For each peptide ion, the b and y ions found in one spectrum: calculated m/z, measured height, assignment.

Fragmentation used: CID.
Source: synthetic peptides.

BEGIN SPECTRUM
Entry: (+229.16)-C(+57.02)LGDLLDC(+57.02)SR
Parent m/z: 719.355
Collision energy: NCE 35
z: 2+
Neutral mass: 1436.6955
m/z	intensità	assegnazione
262.151	1	y2
390.201	20	b1
422.182	65	y3
503.285	10	b2
537.209	5	y4
560.306	6	b3
650.293	6	y5
675.333	100	b4
763.377	85	y6
788.417	22	b5
878.404	4	y7
901.501	18	b6
935.425	17	y8
1016.528	73	b7
1048.509	16	y9
1176.559	4	b8
1263.591	5	b9
END SPECTRUM

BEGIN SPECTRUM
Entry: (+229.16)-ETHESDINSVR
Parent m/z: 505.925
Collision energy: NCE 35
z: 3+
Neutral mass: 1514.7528
m/z	intensità	assegnazione
175.119	9	y1
274.187	3	y2
294.677	1	y5(2+)
299.163	49	b3(2+)
359.213	20	b1
361.219	12	y3
363.685	76	b4(2+)
407.201	33	b5(2+)
460.260	19	b2
464.714	100	b6(2+)
475.262	49	y4
521.256	8	b7(2+)
528.757	2	y9(2+)
578.278	9	b8(2+)
579.281	20	y10(2+)
588.346	33	y5
597.319	38	b3
621.794	7	b9(2+)
671.328	6	b10(2+)
703.373	26	y6
726.362	3	b4
790.405	61	y7
919.448	22	y8
928.421	2	b6
END SPECTRUM

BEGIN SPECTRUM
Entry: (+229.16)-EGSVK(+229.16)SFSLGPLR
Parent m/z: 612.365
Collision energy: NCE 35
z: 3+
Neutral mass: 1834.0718
m/z	intensità	assegnazione
175.119	4	y1
359.213	9	b1
385.256	2	y3
416.234	4	b2
442.277	8	y4
480.300	17	b5(2+)
503.266	4	b3
523.816	11	b6(2+)
555.361	6	y5
597.350	23	b7(2+)
602.335	15	b4
617.379	4	y9(2+)
640.866	51	b8(2+)
642.393	13	y6
666.914	8	y10(2+)
697.408	34	b9(2+)
710.430	8	y11(2+)
725.919	100	b10(2+)
738.940	30	y12(2+)
774.445	13	b11(2+)
789.462	6	y7
830.987	58	b12(2+)
876.494	11	y8
END SPECTRUM

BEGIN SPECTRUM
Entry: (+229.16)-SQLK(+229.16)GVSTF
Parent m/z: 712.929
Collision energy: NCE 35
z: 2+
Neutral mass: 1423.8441
m/z	intensità	assegnazione
317.202	7	b1
445.261	13	b2
458.305	39	b4(2+)
486.816	47	b5(2+)
510.256	2	y5
536.350	100	b6(2+)
558.345	14	b3
579.866	70	b7(2+)
630.390	73	b8(2+)
867.514	16	y6
915.603	7	b4
972.624	2	b5
980.598	12	y7
1071.693	4	b6
1108.656	9	y8
1158.725	1	b7
END SPECTRUM

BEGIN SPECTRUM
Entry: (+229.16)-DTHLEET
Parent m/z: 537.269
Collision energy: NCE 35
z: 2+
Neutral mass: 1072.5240
m/z	intensità	assegnazione
249.108	1	y2
345.197	6	b1
348.698	9	b4(2+)
378.151	1	y3
413.219	43	b5(2+)
446.245	2	b2
477.740	100	b6(2+)
491.235	2	y4
583.304	16	b3
628.294	2	y5
696.388	15	b4
729.341	2	y6
825.430	9	b5
END SPECTRUM

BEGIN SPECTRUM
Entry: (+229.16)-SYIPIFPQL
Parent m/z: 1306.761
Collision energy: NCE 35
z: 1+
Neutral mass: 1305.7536
m/z	intensità	assegnazione
480.266	16	b2
504.282	4	y4
593.350	54	b3
690.402	5	b4
714.419	21	y6
803.486	37	b5
827.503	3	y7
950.555	100	b6
990.566	1	y8
1047.608	3	b7
1175.666	19	b8
END SPECTRUM

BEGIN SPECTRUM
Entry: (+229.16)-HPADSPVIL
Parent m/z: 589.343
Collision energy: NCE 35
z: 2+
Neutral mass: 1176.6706
m/z	intensità	assegnazione
245.186	3	y2
367.229	4	b1
369.193	2	b5(2+)
417.719	10	b6(2+)
441.307	4	y4
467.253	99	b7(2+)
523.795	100	b8(2+)
528.339	2	y5
535.319	2	b3
650.346	4	b4
737.378	9	b5
811.456	3	y8
933.499	12	b7
END SPECTRUM

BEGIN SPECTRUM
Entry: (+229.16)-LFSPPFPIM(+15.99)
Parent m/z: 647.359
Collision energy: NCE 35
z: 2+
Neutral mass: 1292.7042
m/z	intensità	assegnazione
279.137	2	y2
376.190	72	y3
490.323	4	b2
577.355	14	b3
717.364	14	y6
804.396	4	y7
918.529	100	b6
1128.666	12	b8
END SPECTRUM

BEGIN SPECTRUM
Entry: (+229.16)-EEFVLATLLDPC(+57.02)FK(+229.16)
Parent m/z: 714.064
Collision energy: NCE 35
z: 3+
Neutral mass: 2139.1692
m/z	intensità	assegnazione
342.191	8	y3(2+)
376.276	18	y1
390.717	84	y4(2+)
448.231	15	y5(2+)
504.773	6	y6(2+)
523.344	18	y2
561.315	5	y7(2+)
611.839	3	y8(2+)
635.324	2	b3
683.375	16	y3
703.899	2	y10(2+)
734.392	8	b4
780.428	100	y4
847.476	8	b5
895.455	73	y5
918.513	18	b6
1008.539	31	y6
1019.561	15	b7
1132.645	5	b8
1245.729	6	b9
1360.756	29	b10
END SPECTRUM

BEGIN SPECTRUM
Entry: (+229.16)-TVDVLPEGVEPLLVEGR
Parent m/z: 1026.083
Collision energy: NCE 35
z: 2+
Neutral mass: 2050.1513
m/z	intensità	assegnazione
331.218	4	b1
430.286	5	b2
460.251	1	y4
545.313	68	b3
573.336	2	y5
644.382	39	b4
757.466	55	b5
783.472	29	y7
854.518	1	b6
912.515	6	y8
983.561	9	b7
1011.583	1	y9
1040.583	3	b8
1068.605	21	y10
1139.651	6	b9
1197.647	3	y11
1268.694	16	b10
1294.700	100	y12
1407.784	22	y13
1478.830	1	b12
1506.853	29	y14
1591.914	2	b13
1621.880	8	y15
1690.983	2	b14
1720.948	4	y16
1820.025	2	b15
END SPECTRUM

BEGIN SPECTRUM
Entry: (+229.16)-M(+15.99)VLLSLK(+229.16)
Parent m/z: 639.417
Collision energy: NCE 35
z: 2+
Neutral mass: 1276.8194
m/z	intensità	assegnazione
376.276	64	y1
377.206	48	b1
476.274	33	b2
489.360	39	y2
576.392	100	y3
589.358	42	b3
689.476	93	y4
702.442	43	b4
789.474	19	b5
802.560	91	y5
901.628	74	y6
902.558	45	b6
END SPECTRUM

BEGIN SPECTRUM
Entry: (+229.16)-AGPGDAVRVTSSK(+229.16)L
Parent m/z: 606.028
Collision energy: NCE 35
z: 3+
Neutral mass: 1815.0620
m/z	intensità	assegnazione
301.207	6	b1
358.229	4	b2
455.282	1	b3
477.272	13	b8(2+)
489.360	4	y2
510.324	4	y7(2+)
512.303	5	b4
526.806	4	b9(2+)
559.858	5	y8(2+)
576.392	10	y3
577.330	8	b10(2+)
595.377	100	y9(2+)
627.330	58	b5
652.890	2	y10(2+)
663.424	7	y4
664.362	3	b12(2+)
681.401	7	y11(2+)
698.367	10	b6
729.927	10	y12(2+)
758.438	22	y13(2+)
764.472	13	y5
797.435	5	b7
863.540	9	y6
1052.605	2	b9
END SPECTRUM

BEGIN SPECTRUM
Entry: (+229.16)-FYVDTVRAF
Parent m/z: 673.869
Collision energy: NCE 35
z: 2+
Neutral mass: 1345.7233
m/z	intensità	assegnazione
377.239	11	b1
393.224	2	y3
492.293	3	y4
540.302	10	b2
555.811	43	b7(2+)
591.329	20	b8(2+)
593.341	92	y5
639.370	9	b3
708.367	5	y6
754.397	100	b4
807.436	7	y7
855.445	11	b5
954.513	7	b6
970.499	16	y8
END SPECTRUM

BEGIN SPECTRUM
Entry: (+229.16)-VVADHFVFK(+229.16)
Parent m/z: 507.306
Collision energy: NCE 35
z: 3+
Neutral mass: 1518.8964
m/z	intensità	assegnazione
376.276	75	y1
385.244	2	y4(2+)
449.753	100	b6(2+)
453.774	7	y5(2+)
499.344	47	b3
523.344	69	y2
572.821	7	b8(2+)
614.371	18	b4
622.413	52	y3
751.430	13	b5
769.481	12	y4
END SPECTRUM